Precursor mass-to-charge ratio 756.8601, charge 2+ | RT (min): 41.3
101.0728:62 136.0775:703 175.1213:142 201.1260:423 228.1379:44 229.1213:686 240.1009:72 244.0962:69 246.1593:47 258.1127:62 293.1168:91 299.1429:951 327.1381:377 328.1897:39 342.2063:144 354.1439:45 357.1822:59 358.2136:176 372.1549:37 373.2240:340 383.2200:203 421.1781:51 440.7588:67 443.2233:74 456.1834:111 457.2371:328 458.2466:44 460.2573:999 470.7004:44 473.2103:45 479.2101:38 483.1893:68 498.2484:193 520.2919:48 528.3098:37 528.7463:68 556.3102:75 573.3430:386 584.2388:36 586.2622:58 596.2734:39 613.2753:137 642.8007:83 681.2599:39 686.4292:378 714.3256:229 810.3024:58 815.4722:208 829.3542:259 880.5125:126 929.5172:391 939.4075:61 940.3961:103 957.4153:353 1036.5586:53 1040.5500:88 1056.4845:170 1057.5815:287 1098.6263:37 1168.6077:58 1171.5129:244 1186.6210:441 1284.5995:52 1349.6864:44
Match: DLLDVQDTN(+0.98)DHAR (0.99)
Mods: deamidation on N9
Chemical formula: C61H97N19O26
Bonds covered: 11 of 12
Observed mass: 1511.706 Da
Fragment annotation:
101.0728 62 imm. Q
136.0775 703 ?
175.1213 142 y1
201.1260 423 a2
228.1379 44 ?
229.1213 686 b2
240.1009 72 ?
244.0962 69 ?
246.1593 47 y2
258.1127 62 ?
293.1168 91 ?
299.1429 951 ?
327.1381 377 ?
328.1897 39 internal LDV
342.2063 144 b3
354.1439 45 ?
357.1822 59 ?
358.2136 176 ?
372.1549 37 ?
373.2240 340 ?
383.2200 203 y3
421.1781 51 ?
440.7588 67 ?
443.2233 74 ?
456.1834 111 ?
457.2371 328 b4
458.2466 44 ?
460.2573 999 ?
470.7004 44 y8-NH3²⁺
473.2103 45 ?
479.2101 38 y8²⁺
483.1893 68 ?
498.2484 193 y4
520.2919 48 ?
528.3098 37 a5
528.7463 68 y9²⁺
556.3102 75 b5
573.3430 386 ?
584.2388 36 ?
586.2622 58 y10²⁺
596.2734 39 ?
613.2753 137 y5
642.8007 83 y11²⁺
681.2599 39 ?
686.4292 378 ?
714.3256 229 y6
810.3024 58 ?
815.4722 208 ?
829.3542 259 y7
880.5125 126 ?
929.5172 391 ?
939.4075 61 y8-H2O
940.3961 103 y8-NH3
957.4153 353 y8
1036.5586 53 ?
1040.5500 88 ?
1056.4845 170 y9
1057.5815 287 ?
1098.6263 37 ?
1168.6077 58 ?
1171.5129 244 y10
1186.6210 441 ?
1284.5995 52 y11
1349.6864 44 ?

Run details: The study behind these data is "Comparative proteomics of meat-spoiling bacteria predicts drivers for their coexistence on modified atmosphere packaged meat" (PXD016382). Sample details: material: bacterial cells; medium: meat simulation medium; time: exponential growth phase. For digestion, trypsin was used. Instrument = Q Exactive HF-X; fragmentation = HCD.